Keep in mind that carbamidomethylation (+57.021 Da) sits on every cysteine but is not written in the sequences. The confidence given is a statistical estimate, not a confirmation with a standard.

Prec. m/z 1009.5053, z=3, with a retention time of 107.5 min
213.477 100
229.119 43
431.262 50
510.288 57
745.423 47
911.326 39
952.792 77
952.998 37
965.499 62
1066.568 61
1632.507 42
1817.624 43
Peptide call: IDAASPLEK[+42.0106]VCLIGCGFSTGYGSAVNVAK
How sure: low, 60%
Close rivals: something unlisted [low, 40%]
Observed mass: 3025.494 Da
What each peak is: b2 229.119, y4 431.262, y8 745.423, y10 965.499, b10 1066.568

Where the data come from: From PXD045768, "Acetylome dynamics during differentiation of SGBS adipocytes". In terms of species, the sample is from Homo sapiens. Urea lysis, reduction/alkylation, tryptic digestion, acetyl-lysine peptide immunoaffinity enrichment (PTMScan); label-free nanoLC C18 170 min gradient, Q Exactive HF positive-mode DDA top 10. The sample: strain: SGBS; material: differentiating adipocytes (cells); treatment: adipogenic differentiation; extract: acetyl-lysine immunoaffinity enriched peptides. Proteolysis: trypsin. Instrument = Q Exactive HF.